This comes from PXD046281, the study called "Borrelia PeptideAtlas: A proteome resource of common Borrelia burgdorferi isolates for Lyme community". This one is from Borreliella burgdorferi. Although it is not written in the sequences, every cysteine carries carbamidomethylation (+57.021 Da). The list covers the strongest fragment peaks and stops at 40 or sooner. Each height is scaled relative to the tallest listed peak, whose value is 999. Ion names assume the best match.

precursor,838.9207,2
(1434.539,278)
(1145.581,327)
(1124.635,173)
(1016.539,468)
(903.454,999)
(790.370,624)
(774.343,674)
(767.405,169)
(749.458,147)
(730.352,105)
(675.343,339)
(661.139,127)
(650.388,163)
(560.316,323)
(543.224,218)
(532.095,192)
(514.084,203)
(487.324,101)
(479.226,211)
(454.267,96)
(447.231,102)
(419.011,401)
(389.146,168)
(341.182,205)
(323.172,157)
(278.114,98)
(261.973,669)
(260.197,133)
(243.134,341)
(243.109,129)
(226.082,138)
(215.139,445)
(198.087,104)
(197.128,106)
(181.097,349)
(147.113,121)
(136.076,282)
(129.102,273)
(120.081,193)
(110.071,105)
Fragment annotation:
* 147.11 = y1+ +K
* 260.20 = y2+ +L
* 487.32 = y4+ +NI
* 650.39 = y5+ +Y
* 749.46 = y6+ +V
* 1124.64 = y9+ +FDI
* 243.11 = b2+ +QN
* 129.10 = y1-H2O+
* 226.08 = b2-NH3+
* 389.15 = b3-NH3+
* 120.08 = imm. F
* 136.08 = imm. Y
Proposed peptides: {"QNYM[+15.9949]FDIVYNILK": "99%"}
Molecular formula: C78H117N17O22S
Calculated monoisotopic mass: 1675.8280 Da
Error: -0.7 ppm
Matched intensity: 19%